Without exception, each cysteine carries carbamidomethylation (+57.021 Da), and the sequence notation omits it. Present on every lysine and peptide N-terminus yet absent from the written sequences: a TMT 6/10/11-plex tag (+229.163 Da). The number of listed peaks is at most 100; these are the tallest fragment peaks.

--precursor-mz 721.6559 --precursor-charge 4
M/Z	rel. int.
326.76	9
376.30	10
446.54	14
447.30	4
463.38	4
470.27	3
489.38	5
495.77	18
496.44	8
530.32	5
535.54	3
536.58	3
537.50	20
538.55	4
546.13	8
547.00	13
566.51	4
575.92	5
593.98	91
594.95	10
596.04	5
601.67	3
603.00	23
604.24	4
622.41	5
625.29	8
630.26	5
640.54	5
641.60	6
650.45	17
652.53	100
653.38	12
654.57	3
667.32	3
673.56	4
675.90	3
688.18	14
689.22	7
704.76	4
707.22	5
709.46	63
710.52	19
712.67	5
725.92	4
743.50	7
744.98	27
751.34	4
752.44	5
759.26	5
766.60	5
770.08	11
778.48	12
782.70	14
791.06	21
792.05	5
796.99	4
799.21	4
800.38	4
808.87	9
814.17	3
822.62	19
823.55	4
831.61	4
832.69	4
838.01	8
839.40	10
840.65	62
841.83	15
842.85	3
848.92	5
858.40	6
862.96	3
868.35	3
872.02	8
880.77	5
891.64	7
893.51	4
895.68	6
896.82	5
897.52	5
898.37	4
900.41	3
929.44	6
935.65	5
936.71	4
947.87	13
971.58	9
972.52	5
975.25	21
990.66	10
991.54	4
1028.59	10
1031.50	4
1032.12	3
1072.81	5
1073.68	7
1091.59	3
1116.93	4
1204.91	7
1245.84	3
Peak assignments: 652.53: y6, 326.76: y6^2+, 709.46: y7 +G, 822.62: y8 +L, 935.65: y9 +L, 791.06: y14^2+, 840.65: y15^2+ +V, 947.87: y17^2+ +TI, 622.41: b4, 778.48: b6 +VG, 891.64: b7 +L, 990.66: b8 +V, 1091.59: b9 +T, 603.00: b10^2+ +I, 975.25: b16^2+, 537.50: y5-H2O, 446.54: b7^2+ or b2-H2O, 538.55: y5-H2O isotope, 653.38: y6 isotope, 710.52: y7 isotope, 823.55: y8 isotope, 991.54: b8 isotope
Potential peptides: {"FSSAVGLVTIVECCPVLLGPPLLGR": "99%"}
PTMs: only the fixed ones | Formula: C128[13C]4H220N31[15N]O35S2 | Calculated mass: 2882.5965 Da | Mass error: -0.7 ppm | Explained intensity: 44% | Bond coverage: 11 of 24 | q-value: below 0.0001 | Residues the ladder does not order: F1-A4, V5-G6, E12-V16, P20-R25

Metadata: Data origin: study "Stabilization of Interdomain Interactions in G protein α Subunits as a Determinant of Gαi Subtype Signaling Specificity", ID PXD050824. The sample material stems from Homo sapiens. Protease for the digest: trypsin. Instrument: Orbitrap Fusion, CID. Expect fragment mass errors of up to 0.5 m/z.